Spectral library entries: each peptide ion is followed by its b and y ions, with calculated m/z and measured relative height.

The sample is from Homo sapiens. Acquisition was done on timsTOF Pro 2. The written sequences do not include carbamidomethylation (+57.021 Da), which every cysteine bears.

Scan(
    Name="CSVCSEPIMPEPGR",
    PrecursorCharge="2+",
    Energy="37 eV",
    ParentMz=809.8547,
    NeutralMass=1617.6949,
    ms2=[(248.070, 48, "b2"), (329.193, 72, "y3"), (458.236, 24, "y4"), (507.169, 45, "b4"), (555.289, 51, "y5"), (594.201, 16, "b5"), (686.329, 29, "y6"), (723.244, 38, "b6"), (799.413, 39, "y7"), (820.296, 26, "b7"), (896.466, 100, "y8"), (933.380, 47, "b8"), (1025.508, 39, "y9"), (1064.421, 28, "b9"), (1112.541, 14, "y10"), (1272.571, 22, "y11"), (1371.640, 33, "y12")]
)

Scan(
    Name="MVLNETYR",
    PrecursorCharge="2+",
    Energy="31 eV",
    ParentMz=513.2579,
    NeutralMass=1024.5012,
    ms2=[(439.230, 42, "y3"), (568.273, 32, "y4"), (682.315, 100, "y5"), (795.400, 98, "y6"), (894.468, 39, "y7")]
)

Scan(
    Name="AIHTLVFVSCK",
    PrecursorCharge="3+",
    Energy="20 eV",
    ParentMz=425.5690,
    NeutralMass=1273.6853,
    ms2=[(394.175, 64, "y3"), (423.235, 56, "b4"), (493.244, 100, "y4"), (536.319, 52, "b5"), (635.388, 37, "b6"), (640.312, 77, "y5"), (782.456, 63, "b7")]
)

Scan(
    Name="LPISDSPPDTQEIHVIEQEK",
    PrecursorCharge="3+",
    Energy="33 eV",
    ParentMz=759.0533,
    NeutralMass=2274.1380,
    ms2=[(441.738, 63, "y7++"), (526.287, 51, "b5"), (533.257, 26, "y4"), (613.319, 54, "b6"), (646.341, 32, "y5"), (734.868, 25, "y12++"), (745.409, 53, "y6"), (783.394, 51, "y13++"), (815.410, 46, "b15++"), (831.920, 66, "y14++"), (871.952, 67, "b16++"), (875.436, 100, "y15++"), (882.468, 50, "y7"), (922.452, 45, "b9"), (932.950, 46, "y16++"), (936.473, 50, "b17++"), (976.466, 81, "y17++"), (995.552, 38, "y8"), (1033.008, 42, "y18++"), (1065.023, 58, "b19++"), (1280.600, 9, "b12")]
)